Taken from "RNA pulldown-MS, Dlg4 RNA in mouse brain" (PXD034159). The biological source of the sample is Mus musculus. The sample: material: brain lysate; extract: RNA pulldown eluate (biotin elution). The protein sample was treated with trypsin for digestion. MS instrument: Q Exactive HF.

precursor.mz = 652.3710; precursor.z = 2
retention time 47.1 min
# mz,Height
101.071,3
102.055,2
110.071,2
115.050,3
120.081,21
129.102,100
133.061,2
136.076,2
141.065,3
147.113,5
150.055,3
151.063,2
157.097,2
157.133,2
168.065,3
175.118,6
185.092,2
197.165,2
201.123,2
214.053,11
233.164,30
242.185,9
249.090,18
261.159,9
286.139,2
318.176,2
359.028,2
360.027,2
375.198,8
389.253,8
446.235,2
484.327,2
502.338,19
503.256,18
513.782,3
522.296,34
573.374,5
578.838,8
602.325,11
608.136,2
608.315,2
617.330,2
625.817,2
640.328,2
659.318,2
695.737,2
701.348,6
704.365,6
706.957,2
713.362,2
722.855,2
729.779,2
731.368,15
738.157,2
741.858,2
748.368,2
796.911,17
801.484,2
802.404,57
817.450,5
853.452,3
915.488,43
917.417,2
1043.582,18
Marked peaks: 147.113 -> y1 +K | 318.176 -> y3 +GN | 375.198 -> y4 +G | 446.235 -> y5 +A | 503.256 -> y6 +G | 602.325 -> y7 +V | 731.368 -> y8 +E | 802.404 -> y9 +A | 915.488 -> y10 +I | 578.838 -> y12²⁺ +LK | 261.159 -> b2 +FL | 389.253 -> b3 +K | 502.338 -> b4 +I | 573.374 -> b5 +A | 801.484 -> b7 +EV | 1043.582 -> b11 | 522.296 -> b11²⁺ | 129.102 -> y1-H2O | 713.362 -> y8-H2O | 484.327 -> b4-H2O | 513.782 -> b11-NH3²⁺ | 233.164 -> a2 | 115.050 -> internal GG | 157.097 -> internal VG | 242.185 -> internal LK | 286.139 -> internal EVG | 102.055 -> immonium E | 120.081 -> immonium F
Proposed sequence: FLKIAEVGAGGNK
Est. probability: 0.99
Elemental formula: C59H98N16O17
Theoretical neutral mass: 1302.7296 Da
Precursor mass error: -1.6 ppm
Cleavages seen: 12 of 12
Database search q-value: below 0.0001
Protein: Transcriptional activator protein Pur-alpha (Pura, P42669)
Protein positions: 84-96
Order taken from the database: none